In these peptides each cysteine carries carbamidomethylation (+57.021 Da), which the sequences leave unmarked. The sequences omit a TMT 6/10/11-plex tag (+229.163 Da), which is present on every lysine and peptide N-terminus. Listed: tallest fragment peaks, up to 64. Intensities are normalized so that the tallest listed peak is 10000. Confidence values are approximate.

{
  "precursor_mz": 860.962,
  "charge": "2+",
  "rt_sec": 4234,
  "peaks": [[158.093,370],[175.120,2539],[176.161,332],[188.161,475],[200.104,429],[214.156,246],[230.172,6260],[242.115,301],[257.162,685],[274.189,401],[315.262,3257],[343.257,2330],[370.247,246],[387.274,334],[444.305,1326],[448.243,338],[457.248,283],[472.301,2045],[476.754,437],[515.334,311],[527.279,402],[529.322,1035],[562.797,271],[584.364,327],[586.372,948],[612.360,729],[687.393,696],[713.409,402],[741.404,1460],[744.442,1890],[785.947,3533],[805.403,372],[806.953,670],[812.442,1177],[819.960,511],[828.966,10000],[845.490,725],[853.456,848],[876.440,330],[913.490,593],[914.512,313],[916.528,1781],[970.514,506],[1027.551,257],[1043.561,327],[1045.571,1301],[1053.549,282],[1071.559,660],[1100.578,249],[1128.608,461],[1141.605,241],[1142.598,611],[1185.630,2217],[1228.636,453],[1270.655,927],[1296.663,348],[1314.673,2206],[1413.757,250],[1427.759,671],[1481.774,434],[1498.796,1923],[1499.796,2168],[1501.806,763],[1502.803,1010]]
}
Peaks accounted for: 175.12 = y1, 274.19 = y2, 387.27 = y3, 515.33 = y4, 586.37 = y5, 744.44 = y7, 845.49 = y8, 916.53 = y9, 1045.57 = y10, 343.26 = b1, 472.30 = b2, 529.32 = b3, 805.40 = b5, 876.44 = b6, 158.09 = y1-NH3, 257.16 = y2-NH3, 370.25 = y3-NH3, 1027.55 = y10-H2O, 1128.61 = y11-CH4SO, 1185.63 = y12-CH4SO, 1314.67 = y13-CH4SO, 612.36 = b4-CH4SO, 741.40 = b5-CH4SO, 812.44 = b6-CH4SO, 913.49 = b7-CH4SO, 970.51 = b8-CH4SO, 1071.56 = b9-CH4SO, 1142.60 = b10-CH4SO, 1270.66 = b11-CH4SO, 315.26 = a1, 444.31 = a2, 828.97 = prec-CH4SO 2+, 230.17 = cleaved tag
Top hit: IEGM[+15.9949]EATGTAQIVR [high, 99%]
Modified residues: oxidation on M4 | Elemental formula: C69[13C]4H126N19[15N]O25S | Calculated monoisotopic mass: 1719.9028 Da | Explained intensity: 72% | Cleavages seen: 12 of 13 | Protein match: Elongation factor G (fusA, B8G1W3) | Order not fixed by the main ion series: G8-T9

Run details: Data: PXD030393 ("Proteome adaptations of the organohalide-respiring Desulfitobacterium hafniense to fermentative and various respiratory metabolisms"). The sample comes from Desulfitobacterium hafniense DCB-2. Sample details: strain: DCB-2; material: cells; extract: OFF-Gel peptide fraction; fraction: 02. Proteolysis was carried out with trypsin. Data were collected with HCD fragmentation on Orbitrap Fusion Lumos.